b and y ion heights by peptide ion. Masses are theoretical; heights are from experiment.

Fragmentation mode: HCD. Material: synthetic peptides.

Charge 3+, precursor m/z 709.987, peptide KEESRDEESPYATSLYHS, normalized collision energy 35
(106.050 5.1) <y1>
(243.109 100.0) <y2>
(315.664 3.9) <b5(2+)>
(406.172 25.9) <y3>
(502.220 17.5) <b8(2+)>
(519.256 9.5) <y4>
(519.748 12.2) <y9(2+)>
(545.736 22.1) <b9(2+)>
(594.262 22.9) <b10(2+)>
(606.288 14.8) <y5>
(675.794 20.8) <b11(2+)>
(707.336 17.3) <y6>
(711.313 13.4) <b12(2+)>
(745.348 9.3) <b6>
(761.836 6.5) <b13(2+)>
(778.373 28.5) <y7>
(805.352 8.7) <b14(2+)>
(874.390 6.4) <b7>
(941.436 19.8) <y8>
(1000.429 7.3) <y17(2+)>
(1003.433 14.5) <b8>
(1038.489 10.8) <y9>
(1090.465 20.9) <b9>

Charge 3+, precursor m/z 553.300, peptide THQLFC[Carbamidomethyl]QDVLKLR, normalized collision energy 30
(175.119 18.5) <y1>
(239.114 100.0) <b2>
(265.195 5.2) <y4(2+)>
(288.203 17.7) <y2>
(314.166 1.7) <b5(2+)>
(314.729 10.9) <y5(2+)>
(367.172 30.9) <b3>
(372.242 6.5) <y6(2+)>
(394.181 2.2) <b6(2+)>
(416.298 29.5) <y3>
(436.272 2.6) <y7(2+)>
(480.257 24.4) <b4>
(515.724 11.9) <b8(2+)>
(516.287 25.5) <y8(2+)>
(529.382 62.4) <y4>
(589.821 40.6) <y9(2+)>
(627.325 27.0) <b5>
(628.450 32.6) <y5>
(646.363 35.0) <y10(2+)>
(710.392 50.6) <y11(2+)>
(743.477 46.2) <y6>
(787.356 13.7) <b6>
(871.536 24.3) <y7>
(1030.441 15.6) <b8>
(1178.635 15.4) <y9>

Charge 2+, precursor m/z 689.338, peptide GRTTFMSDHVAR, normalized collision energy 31
(175.119 36.4) <y1>
(214.130 9.0) <b2>
(482.283 100.0) <y4>
(517.230 25.6) <b9(2+)>
(566.764 5.8) <b10(2+)>
(602.282 10.5) <b11(2+)>
(684.342 7.1) <y6>
(815.383 11.5) <y7>
(896.393 93.1) <b8>
(962.451 10.1) <y8>
(1033.452 6.0) <b9>
(1063.499 8.4) <y9>
(1132.520 3.8) <b10>
(1164.547 14.2) <y10>
(1203.557 13.1) <b11>

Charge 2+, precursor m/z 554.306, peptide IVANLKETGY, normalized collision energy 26
(182.081 15.8) <y1>
(213.160 55.4) <b2>
(239.103 8.8) <y2>
(284.197 7.9) <b3>
(320.213 0.1) <b6(2+)>
(340.150 2.3) <y3>
(384.734 0.1) <b7(2+)>
(398.240 4.6) <b4>
(412.711 0.5) <y7(2+)>
(435.258 0.3) <b8(2+)>
(448.230 2.4) <y8(2+)>
(469.193 0.7) <y4>
(497.764 3.7) <y9(2+)>
(511.324 2.9) <b5>
(597.288 14.4) <y5>
(710.372 8.5) <y6>
(768.461 2.1) <b7>
(824.415 16.7) <y7>
(869.509 4.1) <b8>
(895.452 100.0) <y8>
(994.520 12.1) <y9>

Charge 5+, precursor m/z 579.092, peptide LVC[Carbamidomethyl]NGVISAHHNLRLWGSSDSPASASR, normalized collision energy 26
(175.119 6.3) <y1>
(210.614 7.4) <y4(2+)>
(213.160 33.6) <b2>
(246.132 2.5) <y5(2+)>
(262.151 11.6) <y2>
(294.659 94.7) <y6(2+)>
(333.188 19.8) <y3>
(338.175 10.0) <y7(2+)>
(373.190 10.1) <b3>
(420.220 100.0) <y4>
(487.233 6.2) <b4>
(491.257 57.8) <y5>
(544.255 11.6) <b5>
(588.310 44.1) <y6>
(614.306 4.1) <y17(3+)>
(643.323 7.7) <b6>
(643.341 7.7) <b17(3+)>
(659.993 3.4) <y18(3+)>
(675.342 5.6) <y7>
(701.362 9.3) <b19(3+)>
(712.682 20.3) <y20(3+)>
(738.863 4.2) <y14(2+)>
(739.704 21.7) <b20(3+)>
(750.377 47.0) <y21(3+)>
(768.715 38.2) <b21(3+)>
(802.407 6.1) <y23(3+)>
(852.427 4.4) <y16(2+)>
(1109.053 4.1) <b20(2+)>

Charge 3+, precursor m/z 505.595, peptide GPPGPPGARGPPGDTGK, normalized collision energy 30
(147.113 2.5) <y1>
(155.081 19.0) <b2>
(204.134 1.6) <y2>
(252.134 2.0) <b3>
(305.182 5.4) <y3>
(309.156 2.8) <b4>
(406.208 0.6) <b5>
(420.209 0.6) <y4>
(506.762 7.9) <y11(2+)>
(555.289 3.0) <y12(2+)>
(560.283 0.7) <b7>
(574.283 1.6) <y6>
(603.815 14.8) <y13(2+)>
(605.802 1.0) <b14(2+)>
(632.326 16.2) <y14(2+)>
(671.336 2.0) <y7>
(680.852 100.0) <y15(2+)>
(728.357 1.7) <y8>

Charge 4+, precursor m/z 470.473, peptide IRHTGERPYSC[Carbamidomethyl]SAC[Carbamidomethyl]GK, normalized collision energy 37
(147.113 30.5) <y1>
(204.134 79.2) <y2>
(254.653 4.3) <b4(2+)>
(270.192 40.9) <b2>
(316.510 7.3) <b8(3+)>
(364.165 100.0) <y3>
(370.865 12.8) <b9(3+)>
(399.876 15.2) <b10(3+)>
(407.251 31.4) <b3>
(425.736 25.7) <b7(2+)>
(435.202 52.1) <y4>
(474.262 8.1) <b8(2+)>
(522.234 62.5) <y5>
(555.794 34.8) <b9(2+)>
(589.267 7.4) <y15(3+)>
(593.261 5.7) <y10(2+)>
(599.310 55.7) <b10(2+)>
(657.782 3.9) <y11(2+)>
(679.325 19.6) <b11(2+)>
(682.265 15.4) <y6>
(686.293 24.3) <y12(2+)>
(694.363 8.1) <b6>
(722.841 22.2) <b12(2+)>
(736.816 5.5) <y13(2+)>
(758.360 8.2) <b13(2+)>
(769.297 8.4) <y7>
(1029.413 5.1) <y9>

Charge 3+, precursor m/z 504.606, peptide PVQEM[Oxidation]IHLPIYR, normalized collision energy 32
(175.119 17.7) <y1>
(197.128 23.1) <b2>
(274.663 7.7) <y4(2+)>
(325.187 7.3) <b3>
(338.182 4.8) <y2>
(399.735 8.0) <y6(2+)>
(426.208 31.2) <b7(2+)>
(451.266 4.4) <y3>
(454.230 4.7) <b4>
(456.277 1.7) <y7(2+)>
(482.750 5.1) <b8(2+)>
(529.794 5.6) <y8(2+)>
(548.319 100.0) <y4>
(594.316 12.7) <y9(2+)>
(601.265 6.1) <b5>
(658.345 27.2) <y10(2+)>
(661.403 23.4) <y5>
(707.879 20.1) <y11(2+)>
(714.349 6.4) <b6>
(798.462 17.0) <y6>
(851.408 4.7) <b7>
(911.546 6.5) <y7>
(1058.582 1.6) <y8>
(1187.624 1.6) <y9>

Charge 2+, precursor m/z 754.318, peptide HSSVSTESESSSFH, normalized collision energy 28
(156.077 100.0) <y1>
(225.098 91.6) <b2>
(303.145 21.1) <y2>
(312.130 12.7) <b3>
(390.177 11.4) <y3>
(408.180 0.9) <b8(2+)>
(411.199 21.0) <b4>
(472.701 2.4) <b9(2+)>
(477.209 10.5) <y4>
(498.231 8.2) <b5>
(516.217 3.9) <b10(2+)>
(564.241 18.7) <y5>
(599.278 3.8) <b6>
(685.789 0.8) <y13(2+)>
(693.284 5.1) <y6>
(728.321 11.8) <b7>
(780.316 16.7) <y7>
(815.353 3.9) <b8>
(909.358 7.2) <y8>
(944.396 6.7) <b9>
(1010.406 11.4) <y9>
(1031.428 3.9) <b10>
(1097.438 30.4) <y10>
(1118.460 3.5) <b11>
(1196.507 10.1) <y11>
(1205.492 7.4) <b12>
(1283.539 38.1) <y12>
(1352.560 22.4) <b13>
(1370.571 27.2) <y13>

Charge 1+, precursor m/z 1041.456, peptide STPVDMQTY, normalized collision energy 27
(182.081 11.3) <y1>
(189.087 1.9) <b2>
(283.129 6.4) <y2>
(286.140 5.8) <b3>
(385.208 8.9) <b4>
(411.187 16.1) <y3>
(500.235 13.7) <b5>
(542.228 7.4) <y4>
(631.276 18.2) <b6>
(657.255 3.3) <y5>
(756.323 0.8) <y6>
(759.334 14.6) <b7>
(853.376 100.0) <y7>
(860.382 10.4) <b8>
(954.424 1.3) <y8>